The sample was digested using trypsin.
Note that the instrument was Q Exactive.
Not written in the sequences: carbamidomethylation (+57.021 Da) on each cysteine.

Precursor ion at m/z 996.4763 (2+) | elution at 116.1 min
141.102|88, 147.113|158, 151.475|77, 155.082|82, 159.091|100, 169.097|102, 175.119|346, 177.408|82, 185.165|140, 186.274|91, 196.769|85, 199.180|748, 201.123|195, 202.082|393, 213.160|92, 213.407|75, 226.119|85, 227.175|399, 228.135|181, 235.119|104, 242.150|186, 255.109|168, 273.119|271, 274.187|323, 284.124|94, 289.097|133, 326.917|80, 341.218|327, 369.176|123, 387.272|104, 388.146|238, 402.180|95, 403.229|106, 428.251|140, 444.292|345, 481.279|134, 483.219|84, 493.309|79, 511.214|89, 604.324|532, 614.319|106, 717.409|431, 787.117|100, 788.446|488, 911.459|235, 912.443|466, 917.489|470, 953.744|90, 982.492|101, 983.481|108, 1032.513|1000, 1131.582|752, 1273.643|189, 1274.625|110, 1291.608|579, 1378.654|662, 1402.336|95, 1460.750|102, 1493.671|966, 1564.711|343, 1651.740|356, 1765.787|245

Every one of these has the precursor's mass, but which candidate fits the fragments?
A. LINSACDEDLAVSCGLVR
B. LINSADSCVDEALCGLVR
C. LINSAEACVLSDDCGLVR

B: LINSADSCVDEALCGLVR.

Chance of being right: 99%
Assigned peaks: 175.119 -> y1 | 274.187 -> y2 | 387.272 -> y3 | 444.292 -> y4 | 604.324 -> y5 | 717.409 -> y6 | 788.446 -> y7 | 917.489 -> y8 | 1032.513 -> y9 | 1131.582 -> y10 | 1291.608 -> y11 | 1378.654 -> y12 | 1493.671 -> y13 | 1564.711 -> y14 | 1651.740 -> y15 | 1765.787 -> y16 | 227.175 -> b2 | 341.218 -> b3 | 428.251 -> b4 | 614.319 -> b6 | 481.279 -> b5-H2O | 199.180 -> a2 | 185.165 -> int LV-CO | 202.082 -> int NS | 213.160 -> int LV | 228.135 -> int IN | 255.109 -> int NSA-H2O | 273.119 -> int NSA | 388.146 -> int NSAD | 402.180 -> int ALCG